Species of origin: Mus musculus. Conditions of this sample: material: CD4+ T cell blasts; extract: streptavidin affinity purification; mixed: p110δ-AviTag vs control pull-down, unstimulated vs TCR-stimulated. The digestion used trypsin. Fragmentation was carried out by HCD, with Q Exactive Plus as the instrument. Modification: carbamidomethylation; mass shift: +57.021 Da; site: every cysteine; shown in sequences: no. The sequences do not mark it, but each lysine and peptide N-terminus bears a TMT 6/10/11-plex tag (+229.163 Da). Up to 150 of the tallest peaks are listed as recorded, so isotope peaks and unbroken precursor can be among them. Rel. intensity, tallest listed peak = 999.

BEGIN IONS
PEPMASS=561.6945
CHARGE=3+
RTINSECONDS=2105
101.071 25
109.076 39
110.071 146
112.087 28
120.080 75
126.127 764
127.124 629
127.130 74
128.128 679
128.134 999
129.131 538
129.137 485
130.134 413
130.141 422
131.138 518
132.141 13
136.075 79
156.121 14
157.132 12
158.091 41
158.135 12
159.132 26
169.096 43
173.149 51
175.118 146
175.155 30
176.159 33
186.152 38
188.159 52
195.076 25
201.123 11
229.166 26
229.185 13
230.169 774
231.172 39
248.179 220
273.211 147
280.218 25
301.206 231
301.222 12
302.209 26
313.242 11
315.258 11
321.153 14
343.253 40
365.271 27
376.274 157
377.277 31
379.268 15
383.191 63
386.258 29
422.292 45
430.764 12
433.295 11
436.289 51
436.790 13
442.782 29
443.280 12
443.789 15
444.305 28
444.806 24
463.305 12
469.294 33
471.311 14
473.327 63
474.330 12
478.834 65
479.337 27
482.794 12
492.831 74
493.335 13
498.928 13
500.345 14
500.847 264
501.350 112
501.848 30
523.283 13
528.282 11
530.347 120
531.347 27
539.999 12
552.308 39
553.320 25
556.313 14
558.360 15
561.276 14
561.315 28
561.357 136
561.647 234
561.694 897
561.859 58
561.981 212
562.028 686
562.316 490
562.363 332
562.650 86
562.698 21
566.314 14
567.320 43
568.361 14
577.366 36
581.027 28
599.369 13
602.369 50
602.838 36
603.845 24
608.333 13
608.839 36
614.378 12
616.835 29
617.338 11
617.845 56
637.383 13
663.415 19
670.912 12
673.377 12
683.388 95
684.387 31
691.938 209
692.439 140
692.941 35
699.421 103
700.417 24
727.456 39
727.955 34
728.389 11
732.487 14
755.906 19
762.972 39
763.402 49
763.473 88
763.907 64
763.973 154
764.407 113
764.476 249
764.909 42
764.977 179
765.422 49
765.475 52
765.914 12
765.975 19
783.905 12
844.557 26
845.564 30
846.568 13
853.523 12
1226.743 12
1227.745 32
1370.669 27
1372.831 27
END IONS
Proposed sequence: APAVDIKGPK - confident, 99%
Elemental formula: C69[13C]12H138N15[15N]3O19 | Mass error: -4.9 ppm | Explained intensity: 67% | Organism: Mus musculus | Order not fixed by the main ion series: P2-A3
Annotated peaks: reporter 128.134 | parent³⁺ 561.694 | whole tag 230.169 | reporter 126.127 | parent³⁺ M+1 562.028 | reporter 128.128 | reporter 127.124 | reporter 129.131 | reporter 131.138 | reporter 129.137 | reporter 130.141 | reporter 130.134 | parent³⁺ M+2 562.363 | y5²⁺ 500.847 | b1 301.206 | y9²⁺ 691.938 | y1 376.274 | a1 273.211 | y9²⁺ M+1 692.439 | y3 530.347 | y5²⁺ M+1 501.350 | b5 683.388 | reporter 127.130 | internal-PAVD 383.191 | y2 473.327 | whole tag M+1 231.172 | b7²⁺ 577.366 | y9²⁺ M+2 692.941 | b3 469.294 | y1 M+1 377.277 | b5 M+1 684.387 | y5²⁺ M+2 501.848 | y4²⁺ 444.305 | y3 M+1 531.347 | b1 M+1 302.209 | y4²⁺ M+1 444.806 | parent³⁺ M+3 562.698 | y6²⁺ 558.360 | b4 568.361 | reporter M+1 132.141 | internal-PAVDIK 853.523 | y2 M+1 474.330